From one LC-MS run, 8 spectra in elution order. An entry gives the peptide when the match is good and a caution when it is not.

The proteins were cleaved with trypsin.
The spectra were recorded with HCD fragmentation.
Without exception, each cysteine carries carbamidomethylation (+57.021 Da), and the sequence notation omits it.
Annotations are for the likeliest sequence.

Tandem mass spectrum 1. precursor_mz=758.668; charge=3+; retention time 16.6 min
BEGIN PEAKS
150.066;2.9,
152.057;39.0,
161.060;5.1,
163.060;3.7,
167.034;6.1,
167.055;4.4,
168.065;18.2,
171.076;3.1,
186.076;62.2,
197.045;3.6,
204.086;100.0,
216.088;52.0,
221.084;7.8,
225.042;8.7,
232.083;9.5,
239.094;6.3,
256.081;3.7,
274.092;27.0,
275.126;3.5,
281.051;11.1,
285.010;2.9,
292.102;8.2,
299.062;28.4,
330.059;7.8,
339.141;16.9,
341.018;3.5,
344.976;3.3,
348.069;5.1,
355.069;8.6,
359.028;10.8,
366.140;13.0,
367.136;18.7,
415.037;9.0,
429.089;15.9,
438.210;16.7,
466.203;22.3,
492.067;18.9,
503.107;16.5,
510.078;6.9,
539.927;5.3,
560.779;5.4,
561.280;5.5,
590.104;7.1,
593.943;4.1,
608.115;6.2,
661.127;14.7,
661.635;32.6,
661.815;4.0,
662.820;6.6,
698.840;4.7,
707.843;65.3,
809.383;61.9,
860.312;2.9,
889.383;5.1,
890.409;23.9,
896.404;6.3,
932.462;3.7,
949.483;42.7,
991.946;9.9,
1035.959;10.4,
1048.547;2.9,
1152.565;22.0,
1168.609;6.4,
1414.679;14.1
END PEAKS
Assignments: no ion series assigned
Proposed peptide: no peptide assigned

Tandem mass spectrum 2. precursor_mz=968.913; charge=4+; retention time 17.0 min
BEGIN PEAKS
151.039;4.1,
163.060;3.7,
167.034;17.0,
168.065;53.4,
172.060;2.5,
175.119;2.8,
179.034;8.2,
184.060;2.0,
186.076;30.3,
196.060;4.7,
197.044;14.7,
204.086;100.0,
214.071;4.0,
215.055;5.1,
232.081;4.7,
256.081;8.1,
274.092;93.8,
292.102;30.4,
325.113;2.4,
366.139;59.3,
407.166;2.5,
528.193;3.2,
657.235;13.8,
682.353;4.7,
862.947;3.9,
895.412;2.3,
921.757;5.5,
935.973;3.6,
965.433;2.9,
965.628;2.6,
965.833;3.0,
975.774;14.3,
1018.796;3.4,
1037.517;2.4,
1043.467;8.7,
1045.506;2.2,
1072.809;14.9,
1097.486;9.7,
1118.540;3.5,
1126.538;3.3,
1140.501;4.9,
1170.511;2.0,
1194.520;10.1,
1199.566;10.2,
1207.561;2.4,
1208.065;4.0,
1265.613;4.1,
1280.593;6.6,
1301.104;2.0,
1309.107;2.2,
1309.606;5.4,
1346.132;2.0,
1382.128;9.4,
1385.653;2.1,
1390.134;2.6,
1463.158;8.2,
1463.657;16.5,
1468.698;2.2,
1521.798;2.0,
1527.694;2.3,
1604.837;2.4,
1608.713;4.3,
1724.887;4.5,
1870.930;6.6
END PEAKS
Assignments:
* 204.086 = HexNAc
* 274.092 = NeuAc-H2O
* 366.139 = HexHexNAc
* 168.065 = HexNAc-2H2O
* 292.102 = NeuAc
* 186.076 = HexNAc-H2O
* 657.235 = HexHexNAcNeuAc
* 1870.930 = Y1+Fuc
* 682.353 = y6
* 1724.887 = Y1
* 1265.613 = y12
* 1208.065 = Y5++ isotope
* 862.947 = Y1++
* 935.973 = Y1+Fuc++
* 1126.538 = Y4++
* 528.193 = Hex2HexNAc
* 175.119 = y1
* 1037.517 = Y2+Fuc++
* 1207.561 = Y5++
* 1045.506 = Y3++
* 1521.798 = Y0
Proposed peptide: KKPN[+2350.8304]ATAEPTPPDR
Probability correct: 90%
Alternatives: n/a
Modifications: an N-glycan of composition HexNAc4Hex5Fuc1NeuAc2 on N4
Intensity explained: 63%
Bonds covered: 3 of 13
Order not fixed by the main ion series: P3-E8, P9-D13

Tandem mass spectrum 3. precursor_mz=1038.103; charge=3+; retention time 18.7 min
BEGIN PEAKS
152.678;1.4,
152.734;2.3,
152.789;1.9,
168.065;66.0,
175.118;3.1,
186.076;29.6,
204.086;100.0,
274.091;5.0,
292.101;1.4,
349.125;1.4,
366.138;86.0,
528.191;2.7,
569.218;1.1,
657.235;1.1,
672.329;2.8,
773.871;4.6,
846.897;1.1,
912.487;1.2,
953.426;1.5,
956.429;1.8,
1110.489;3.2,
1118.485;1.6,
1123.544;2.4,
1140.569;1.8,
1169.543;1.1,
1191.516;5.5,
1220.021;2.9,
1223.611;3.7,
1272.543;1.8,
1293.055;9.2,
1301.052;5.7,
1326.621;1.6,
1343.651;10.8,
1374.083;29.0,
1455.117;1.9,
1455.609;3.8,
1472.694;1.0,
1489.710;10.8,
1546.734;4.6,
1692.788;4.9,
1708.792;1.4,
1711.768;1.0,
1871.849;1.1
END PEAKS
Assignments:
* 204.086 = HexNAc
* 366.138 = HexHexNAc
* 168.065 = HexNAc-2H2O
* 186.076 = HexNAc-H2O
* 1343.651 = Y1
* 1489.710 = Y1+Fuc
* 1692.788 = Y2+Fuc
* 773.871 = Y2++
* 1546.734 = Y2
* 175.118 = y1
* 672.329 = Y1++
* 528.191 = Hex2HexNAc
* 1140.569 = Y0
* 349.125 = b3-NH3
* 1708.792 = Y3
* 912.487 = y8
* 846.897 = Y2+Fuc++
Proposed peptide: NNHTASILDR carrying about 1972 Da of N-glycan of unsettled composition
Probability correct: 90%
Alternatives: n/a

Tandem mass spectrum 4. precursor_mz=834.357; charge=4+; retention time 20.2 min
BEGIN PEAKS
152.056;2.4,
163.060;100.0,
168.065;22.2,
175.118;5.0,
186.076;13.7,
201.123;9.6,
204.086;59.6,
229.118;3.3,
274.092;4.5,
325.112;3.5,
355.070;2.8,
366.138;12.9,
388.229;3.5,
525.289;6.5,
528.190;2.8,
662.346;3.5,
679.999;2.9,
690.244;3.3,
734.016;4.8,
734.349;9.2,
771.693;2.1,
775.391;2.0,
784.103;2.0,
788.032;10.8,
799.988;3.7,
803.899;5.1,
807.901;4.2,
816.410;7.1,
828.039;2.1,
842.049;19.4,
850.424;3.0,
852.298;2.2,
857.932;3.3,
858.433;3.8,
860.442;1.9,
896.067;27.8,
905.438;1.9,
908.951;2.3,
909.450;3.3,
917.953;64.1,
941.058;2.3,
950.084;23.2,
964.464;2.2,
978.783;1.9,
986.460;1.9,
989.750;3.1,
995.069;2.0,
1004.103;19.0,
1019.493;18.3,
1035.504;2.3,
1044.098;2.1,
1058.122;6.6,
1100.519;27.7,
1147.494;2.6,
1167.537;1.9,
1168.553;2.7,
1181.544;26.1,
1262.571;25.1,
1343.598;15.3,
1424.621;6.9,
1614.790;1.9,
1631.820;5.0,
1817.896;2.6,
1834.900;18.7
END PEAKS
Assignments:
* 917.953 = Y1++
* 204.086 = HexNAc
* 1100.519 = Y3++
* 1181.544 = Y4++
* 1262.571 = Y5++
* 168.065 = HexNAc-2H2O
* 842.049 = Y5+++
* 1834.900 = Y1
* 1019.493 = Y2++
* 186.076 = HexNAc-H2O
* 366.138 = HexHexNAc
* 788.032 = Y4+++
* 201.123 = a2
* 734.349 = Y3+++ isotope
* 816.410 = Y0++
* 525.289 = y4
* 175.118 = y1
* 1631.820 = Y0
* 734.016 = Y3+++
* 388.229 = y3
* 662.346 = y5
* 229.118 = b2
* 850.424 = y7
* 679.999 = Y2+++
* 528.190 = Hex2HexNAc
* 1035.504 = y9
* 964.464 = y8
Proposed peptide: DLGPTLAN[+1702.5813]STHHNVR
Probability correct: 90%
Alternatives: n/a
Modifications: an N-glycan of composition HexNAc2Hex8 on N8
Intensity explained: 58%
Bonds covered: 8 of 14
Order not fixed by the main ion series: D1-L2, G3-L6, S9-T10, N13-V14

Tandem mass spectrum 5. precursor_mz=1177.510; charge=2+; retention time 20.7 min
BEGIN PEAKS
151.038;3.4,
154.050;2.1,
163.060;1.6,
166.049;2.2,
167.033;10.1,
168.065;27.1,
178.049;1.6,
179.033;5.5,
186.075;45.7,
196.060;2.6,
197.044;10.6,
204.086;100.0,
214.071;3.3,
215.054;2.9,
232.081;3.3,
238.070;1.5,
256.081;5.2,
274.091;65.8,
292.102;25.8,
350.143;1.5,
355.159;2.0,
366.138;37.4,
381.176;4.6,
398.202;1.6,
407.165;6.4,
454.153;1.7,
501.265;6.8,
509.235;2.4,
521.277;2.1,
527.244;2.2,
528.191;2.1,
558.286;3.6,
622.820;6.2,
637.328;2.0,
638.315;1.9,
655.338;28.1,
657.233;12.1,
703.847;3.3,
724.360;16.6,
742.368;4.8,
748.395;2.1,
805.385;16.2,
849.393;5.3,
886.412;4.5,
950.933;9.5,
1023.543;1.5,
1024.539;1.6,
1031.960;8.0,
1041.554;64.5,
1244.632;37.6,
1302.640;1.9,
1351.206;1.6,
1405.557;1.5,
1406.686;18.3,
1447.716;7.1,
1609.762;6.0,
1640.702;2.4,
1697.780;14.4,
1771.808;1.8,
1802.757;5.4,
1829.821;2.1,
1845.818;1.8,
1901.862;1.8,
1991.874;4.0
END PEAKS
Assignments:
* 204.086 = HexNAc
* 274.091 = NeuAc-H2O
* 1041.554 = Y0
* 186.075 = HexNAc-H2O
* 1244.632 = Y1
* 366.138 = HexHexNAc
* 655.338 = y6
* 168.065 = HexNAc-2H2O
* 292.102 = NeuAc
* 724.360 = y7-H2O
* 657.233 = HexHexNAcNeuAc
* 501.265 = y4
* 622.820 = Y1++
* 742.368 = y7
* 381.176 = int(PGPE)
* 558.286 = y5
* 509.235 = int(PGPEQ)
* 528.191 = Hex2HexNAc
* 521.277 = Y0++
* 355.159 = int(PEQ)
* 637.328 = y6-H2O
* 638.315 = y6-NH3
Proposed peptide: VSLSPGPEQK with O-linked sugar of composition HexNAc2Hex2NeuAc2 (+1312.455 Da) (unlocalised)
Probability correct: 90%
Alternatives: n/a

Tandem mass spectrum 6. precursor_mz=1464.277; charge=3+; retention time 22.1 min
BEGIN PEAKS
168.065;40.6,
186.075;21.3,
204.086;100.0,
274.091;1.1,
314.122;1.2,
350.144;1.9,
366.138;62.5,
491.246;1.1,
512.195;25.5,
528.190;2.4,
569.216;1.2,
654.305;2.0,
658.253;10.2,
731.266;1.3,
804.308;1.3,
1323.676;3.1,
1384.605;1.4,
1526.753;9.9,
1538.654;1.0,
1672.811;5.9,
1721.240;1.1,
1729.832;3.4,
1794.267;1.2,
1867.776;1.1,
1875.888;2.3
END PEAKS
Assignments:
* 204.086 = HexNAc
* 366.138 = HexHexNAc
* 168.065 = HexNAc-2H2O
* 512.195 = HexHexNAcFuc
* 186.075 = HexNAc-H2O
* 1526.753 = Y1
* 1672.811 = Y1+Fuc
* 1729.832 = Y2
* 1323.676 = Y0
* 528.190 = Hex2HexNAc
* 1875.888 = Y2+Fuc
* 654.305 = y5
* 274.091 = NeuAc-H2O
* 491.246 = y4
Proposed peptide: IVNETLYENTK, glycosylated (about 3065 Da of glycan, composition uncertain), taking the precursor as the M+2 isotope peak
Probability correct: 90%
Alternatives: n/a

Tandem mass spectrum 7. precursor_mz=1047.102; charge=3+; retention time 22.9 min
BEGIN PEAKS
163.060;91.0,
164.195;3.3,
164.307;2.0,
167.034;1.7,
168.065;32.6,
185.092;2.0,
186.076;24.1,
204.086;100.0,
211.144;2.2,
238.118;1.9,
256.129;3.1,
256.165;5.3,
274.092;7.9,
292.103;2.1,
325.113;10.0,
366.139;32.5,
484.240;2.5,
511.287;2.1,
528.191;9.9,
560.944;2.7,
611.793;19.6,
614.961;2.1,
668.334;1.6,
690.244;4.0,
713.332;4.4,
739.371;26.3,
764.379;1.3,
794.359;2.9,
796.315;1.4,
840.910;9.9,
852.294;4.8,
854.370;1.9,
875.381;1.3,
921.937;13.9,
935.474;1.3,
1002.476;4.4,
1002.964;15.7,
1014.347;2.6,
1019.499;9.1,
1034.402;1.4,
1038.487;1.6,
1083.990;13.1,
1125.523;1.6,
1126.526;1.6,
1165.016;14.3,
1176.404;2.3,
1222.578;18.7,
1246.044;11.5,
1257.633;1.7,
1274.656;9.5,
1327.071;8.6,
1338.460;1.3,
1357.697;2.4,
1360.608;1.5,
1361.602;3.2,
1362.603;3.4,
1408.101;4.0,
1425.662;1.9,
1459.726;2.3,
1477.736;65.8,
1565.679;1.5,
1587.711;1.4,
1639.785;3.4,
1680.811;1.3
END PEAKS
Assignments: no ion series assigned
Proposed peptide: unassigned

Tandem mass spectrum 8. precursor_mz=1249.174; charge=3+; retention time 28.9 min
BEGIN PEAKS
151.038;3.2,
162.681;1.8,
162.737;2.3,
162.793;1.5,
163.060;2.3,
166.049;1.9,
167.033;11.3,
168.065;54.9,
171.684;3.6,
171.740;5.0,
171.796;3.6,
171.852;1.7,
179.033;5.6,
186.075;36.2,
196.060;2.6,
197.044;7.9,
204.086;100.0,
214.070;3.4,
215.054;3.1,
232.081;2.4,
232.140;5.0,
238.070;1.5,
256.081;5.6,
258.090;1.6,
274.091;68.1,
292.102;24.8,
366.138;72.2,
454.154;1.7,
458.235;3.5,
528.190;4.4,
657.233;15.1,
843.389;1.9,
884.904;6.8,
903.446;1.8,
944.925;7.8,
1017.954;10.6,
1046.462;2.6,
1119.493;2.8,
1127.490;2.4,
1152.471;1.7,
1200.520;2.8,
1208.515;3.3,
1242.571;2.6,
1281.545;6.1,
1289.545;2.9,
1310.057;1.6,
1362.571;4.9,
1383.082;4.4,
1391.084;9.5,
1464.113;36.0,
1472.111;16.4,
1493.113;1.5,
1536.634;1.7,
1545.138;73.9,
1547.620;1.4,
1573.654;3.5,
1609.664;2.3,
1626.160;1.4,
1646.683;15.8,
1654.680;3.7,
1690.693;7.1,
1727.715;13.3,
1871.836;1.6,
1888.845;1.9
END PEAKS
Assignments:
* 204.086 = HexNAc
* 366.138 = HexHexNAc
* 274.091 = NeuAc-H2O
* 168.065 = HexNAc-2H2O
* 186.075 = HexNAc-H2O
* 292.102 = NeuAc
* 657.233 = HexHexNAcNeuAc
* 1017.954 = Y1+Fuc++
* 944.925 = Y1++
* 232.140 = y2
* 528.190 = Hex2HexNAc
* 458.235 = y4
* 1208.515 = Y4++
* 1289.545 = Y5++
* 1119.493 = Y2+Fuc++
* 1046.462 = Y2++
* 1127.490 = Y3++
* 843.389 = Y0++
* 1888.845 = Y1
* 903.446 = y8
Proposed peptide: GFN[+2059.7349]FSTESMARPEGR
Probability correct: 90%
Alternatives: n/a
Modifications: an N-glycan of composition HexNAc4Hex5Fuc1NeuAc1 on N3
Intensity explained: 59%
Bonds covered: 3 of 14
Order not fixed by the main ion series: G1-E7, S8-R11, P12-E13, G14-R15